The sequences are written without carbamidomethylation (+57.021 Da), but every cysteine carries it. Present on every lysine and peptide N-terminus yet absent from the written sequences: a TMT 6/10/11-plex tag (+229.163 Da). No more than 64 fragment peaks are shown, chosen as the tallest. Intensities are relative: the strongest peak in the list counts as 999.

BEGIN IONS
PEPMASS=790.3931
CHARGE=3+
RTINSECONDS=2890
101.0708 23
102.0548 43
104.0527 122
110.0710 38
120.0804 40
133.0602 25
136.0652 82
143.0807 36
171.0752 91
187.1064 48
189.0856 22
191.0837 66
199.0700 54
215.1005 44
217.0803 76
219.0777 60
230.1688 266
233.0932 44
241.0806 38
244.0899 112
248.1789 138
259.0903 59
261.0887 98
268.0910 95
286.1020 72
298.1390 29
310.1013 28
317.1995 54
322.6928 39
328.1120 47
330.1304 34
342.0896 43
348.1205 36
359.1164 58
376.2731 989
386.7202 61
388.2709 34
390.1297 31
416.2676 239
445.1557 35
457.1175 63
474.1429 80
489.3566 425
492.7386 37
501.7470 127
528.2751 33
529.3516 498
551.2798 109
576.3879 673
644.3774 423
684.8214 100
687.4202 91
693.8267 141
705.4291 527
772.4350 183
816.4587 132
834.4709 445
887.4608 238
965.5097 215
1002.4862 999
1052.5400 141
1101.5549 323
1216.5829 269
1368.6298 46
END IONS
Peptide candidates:
#1 SVLDQDDVDTSMEESLK, probability 0.99
PTMs: only the fixed ones | Chemical formula: C93[13C]8H167N21[15N]2O39S | Matched intensity: 85% | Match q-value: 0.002 | Taxon: Homo sapiens | Observed mass: 2368.157 Da | Stretches of unproven order: none
Interpreted peaks:
* 376.27 = y1
* 489.36 = y2
* 576.39 = y3
* 705.43 = y4
* 834.47 = y5
* 965.51 = y6
* 1052.54 = y7
* 317.20 = b1
* 416.27 = b2
* 529.35 = b3
* 644.38 = b4
* 772.44 = b5
* 887.46 = b6
* 1002.49 = b7
* 1101.55 = b8
* 1216.58 = b9
* 687.42 = y4-H2O
* 816.46 = y5-H2O
* 388.27 = a2
* 171.08 = int. TS-H2O
* 187.11 = int. DV-CO
* 189.09 = int. TS
* 191.08 = int. SM-CO
* 199.07 = int. DT-H2O
* 215.10 = int. DV
* 217.08 = int. DT
* 219.08 = int. SM
* 233.09 = int. ME-CO
* 241.08 = int. EE-H2O
* 244.09 = int. DQ
* 259.09 = int. EE
* 261.09 = int. ME
* 348.12 = int. SME
* 359.12 = int. DQD
* 390.13 = int. MEE
* 445.16 = int. DDVD
* 474.14 = int. DQDD
* 101.07 = imm. Q
* 102.05 = imm. E
* 104.05 = imm. M
* 230.17 = whole tag

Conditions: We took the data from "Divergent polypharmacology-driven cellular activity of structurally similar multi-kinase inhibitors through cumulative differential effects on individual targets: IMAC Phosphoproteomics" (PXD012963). The sample under study is from Homo sapiens. Sample details: strain: NCI-H1155; material: cells; health: lung cancer cell line; dose: 1 µM; time: 3 h; extract: IMAC phosphopeptide enrichment; tmt channels: DMSO vehicle, foretinib, cabozantinib (duplicates each). The digesting enzyme was trypsin. Measurements were performed with Q Exactive as the instrument.